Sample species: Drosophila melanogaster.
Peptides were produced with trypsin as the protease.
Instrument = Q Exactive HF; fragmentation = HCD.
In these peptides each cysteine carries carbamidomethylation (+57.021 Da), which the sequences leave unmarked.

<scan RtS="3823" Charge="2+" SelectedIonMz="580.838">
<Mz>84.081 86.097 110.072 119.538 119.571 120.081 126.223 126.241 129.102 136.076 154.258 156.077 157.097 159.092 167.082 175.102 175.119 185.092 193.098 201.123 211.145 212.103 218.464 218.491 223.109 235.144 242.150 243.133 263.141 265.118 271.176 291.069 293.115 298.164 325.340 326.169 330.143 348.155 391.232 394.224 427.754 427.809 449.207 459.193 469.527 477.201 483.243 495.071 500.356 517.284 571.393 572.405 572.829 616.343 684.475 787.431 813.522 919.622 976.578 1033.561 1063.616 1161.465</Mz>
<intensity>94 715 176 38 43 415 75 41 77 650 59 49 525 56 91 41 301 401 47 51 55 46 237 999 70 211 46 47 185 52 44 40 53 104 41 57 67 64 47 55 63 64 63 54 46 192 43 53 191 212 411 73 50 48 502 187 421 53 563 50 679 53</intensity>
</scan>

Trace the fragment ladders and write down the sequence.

The precursor is at m/z 580.838, its charge is 2+, and its neutral mass is 1159.661 Da.

In the y series, reading runs from the C-terminus and begins at water plus a proton (19.018):
y1 175.119: +156.101 = R
y? 500.356: +325.237 = a gap, left open
y? 571.393: +71.037 = A
y? 684.475: +113.082 = L/I
y? 813.522: +129.047 = E
y? 976.578: +163.056 = Y
y? 1063.616: +87.038 = S
Remainder from the last y ion to MH+: 97.05 = P

b-ion series, N-terminus onward, starting at 1.007 (a proton):
b2 185.092: +184.085 = a gap that fits P + S (order open)
b3 348.155: +163.063 = Y
b4 477.201: +129.046 = E

So far the sequence reads PSYELA(325.237 Da)R, with masses in place of the unread parts. Each L may be isoleucine.

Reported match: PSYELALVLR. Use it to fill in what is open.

LVL weighs 325.237, for the gap of 325.237.
The peptide's calculated mass is 1159.660 Da.

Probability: 0.99
Fragment annotation:
ion	m/z
y1	175.119
y4	500.356
y5	571.393
y6	684.475
y7	813.522
y8	976.578
y9	1063.616
b2	185.092
b3	348.155
b4	477.201
y2-17	271.176
b2-18	167.082
b3-18	330.143
b4-18	459.193
a2	157.097
a4	449.207
internal EL	243.133
internal YE-28	265.118
internal YE	293.115
immonium L/I	86.097
immonium Y	136.076